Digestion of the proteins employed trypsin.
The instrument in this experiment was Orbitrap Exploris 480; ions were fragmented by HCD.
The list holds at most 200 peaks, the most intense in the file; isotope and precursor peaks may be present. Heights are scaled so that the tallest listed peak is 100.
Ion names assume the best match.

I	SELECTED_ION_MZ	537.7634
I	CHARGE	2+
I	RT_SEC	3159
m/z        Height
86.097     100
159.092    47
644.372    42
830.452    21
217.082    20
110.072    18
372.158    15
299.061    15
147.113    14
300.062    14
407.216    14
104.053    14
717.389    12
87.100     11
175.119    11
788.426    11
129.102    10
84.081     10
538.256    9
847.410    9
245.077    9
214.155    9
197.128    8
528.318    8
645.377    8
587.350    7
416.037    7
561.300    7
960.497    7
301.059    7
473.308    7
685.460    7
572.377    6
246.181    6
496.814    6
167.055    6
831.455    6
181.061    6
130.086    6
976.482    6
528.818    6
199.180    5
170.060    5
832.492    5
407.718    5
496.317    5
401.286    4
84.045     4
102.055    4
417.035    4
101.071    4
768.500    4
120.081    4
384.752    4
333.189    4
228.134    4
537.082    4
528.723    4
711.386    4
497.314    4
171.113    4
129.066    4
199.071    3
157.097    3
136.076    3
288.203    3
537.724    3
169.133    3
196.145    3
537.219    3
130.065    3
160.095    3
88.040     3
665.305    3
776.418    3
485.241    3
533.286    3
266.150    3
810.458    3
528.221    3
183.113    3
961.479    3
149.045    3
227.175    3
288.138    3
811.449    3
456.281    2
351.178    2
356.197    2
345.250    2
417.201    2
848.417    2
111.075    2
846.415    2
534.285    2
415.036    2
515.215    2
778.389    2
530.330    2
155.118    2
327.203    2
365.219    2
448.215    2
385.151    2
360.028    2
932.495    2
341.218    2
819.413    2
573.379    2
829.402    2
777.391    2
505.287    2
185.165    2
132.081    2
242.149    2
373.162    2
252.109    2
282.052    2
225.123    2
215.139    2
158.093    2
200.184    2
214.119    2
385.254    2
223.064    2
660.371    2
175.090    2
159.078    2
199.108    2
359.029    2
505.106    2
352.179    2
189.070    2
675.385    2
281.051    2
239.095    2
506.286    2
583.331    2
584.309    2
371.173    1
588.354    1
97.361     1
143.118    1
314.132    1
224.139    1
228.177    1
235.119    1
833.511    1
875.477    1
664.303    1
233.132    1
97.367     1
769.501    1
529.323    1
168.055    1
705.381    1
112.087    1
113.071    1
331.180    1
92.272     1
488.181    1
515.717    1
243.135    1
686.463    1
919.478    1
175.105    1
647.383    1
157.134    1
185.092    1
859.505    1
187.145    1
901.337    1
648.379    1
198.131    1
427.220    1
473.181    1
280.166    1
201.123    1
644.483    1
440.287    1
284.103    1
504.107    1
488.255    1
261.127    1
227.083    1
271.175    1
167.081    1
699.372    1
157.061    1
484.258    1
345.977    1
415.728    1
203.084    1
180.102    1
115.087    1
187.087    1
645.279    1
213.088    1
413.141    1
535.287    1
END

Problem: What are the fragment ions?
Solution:
ion	m/z
y1	175.12
y2	288.20
y3	401.29
y4	530.33
y5	587.35
y6	644.37
y7	830.45
y7++	415.73
b2	245.08
b4	488.18
y1-NH3	158.09
y2-NH3	271.18
y7-NH3++	407.22
b3-H2O	413.14
a1	88.04
a2	217.08
internal LI-CO	199.18
internal EL-CO	215.14
internal EL-H2O	225.12
internal LI	227.18
internal EL	243.14
E-H2O immonium	84.05
L/I immonium	86.10
E immonium	102.06
R-NH3 immonium	112.09
W immonium	159.09
L/I immonium isotope	87.10
W immonium isotope	160.10
internal LI-CO isotope	200.18
internal LI isotope	228.18
y7-NH3++ isotope	407.72
y5 isotope	588.35
y6 isotope	645.38
y7 isotope	831.46

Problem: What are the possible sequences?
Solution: {"DEWGGELIR": "99%"}

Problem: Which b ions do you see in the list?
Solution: b2 and b4.

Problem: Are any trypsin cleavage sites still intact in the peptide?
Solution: No, none.

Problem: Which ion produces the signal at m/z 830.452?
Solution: m/z 830.452 is due to y7, that is, the last 7 residues (WGGELIR), charge 1+.

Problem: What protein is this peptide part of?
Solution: Kynureninase (kynU, A1B5B3), residues 56 to 64.